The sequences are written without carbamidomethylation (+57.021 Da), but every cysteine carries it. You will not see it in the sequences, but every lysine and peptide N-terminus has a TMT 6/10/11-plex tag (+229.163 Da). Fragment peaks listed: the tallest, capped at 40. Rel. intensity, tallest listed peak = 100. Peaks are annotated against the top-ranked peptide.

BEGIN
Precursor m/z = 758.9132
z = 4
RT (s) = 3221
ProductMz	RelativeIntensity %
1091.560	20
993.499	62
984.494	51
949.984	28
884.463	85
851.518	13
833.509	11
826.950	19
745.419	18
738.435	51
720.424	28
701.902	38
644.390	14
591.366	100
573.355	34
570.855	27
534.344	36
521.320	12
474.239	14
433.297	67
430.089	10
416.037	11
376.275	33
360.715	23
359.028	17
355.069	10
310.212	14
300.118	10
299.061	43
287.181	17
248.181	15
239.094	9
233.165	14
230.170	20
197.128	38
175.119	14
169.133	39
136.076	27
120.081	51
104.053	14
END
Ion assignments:
591.366 → y(4)
884.463 → b(11)^2
433.297 → y(2)
993.499 → b(13)^2
738.435 → y(5)
120.081 → Imm-F
984.494 → b(13)-H2O^2
169.133 → PV-CO internal
197.128 → PV internal
701.902 → b(8)^2
534.344 → y(3)
573.355 → y(4)-H2O
376.275 → y(1)
949.984 → b(12)^2
720.424 → y(5)-H2O
570.855 → b(6)^2
136.076 → Imm-Y
360.715 → y(5)-H2O^2
230.170 → whole tag
1091.560 → b(15)^2
826.950 → b(10)^2
745.419 → b(9)^2
287.181 → y(4)-H2O^2
104.053 → Imm-M
474.239 → b(2)
644.390 → b(7)^2
310.212 → PIV internal
851.518 → y(6)
521.320 → b(5)^2
833.509 → y(6)-H2O
Likeliest peptide: EDKPIVFDSYDMSPVLFGTGK (firm)
PTMs: only the fixed ones; Share of listed intensity explained: 87%; Bond coverage: 16 of 20; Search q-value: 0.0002

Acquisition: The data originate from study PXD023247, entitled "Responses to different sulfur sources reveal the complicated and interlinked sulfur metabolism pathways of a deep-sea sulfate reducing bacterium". Derived from Oceanidesulfovibrio marinus. Sample conditions: run type: fraction series; strain: CS1; material: cells. Proteolytic enzyme: trypsin. Recorded with HCD fragmentation (instrument: Q Exactive Plus).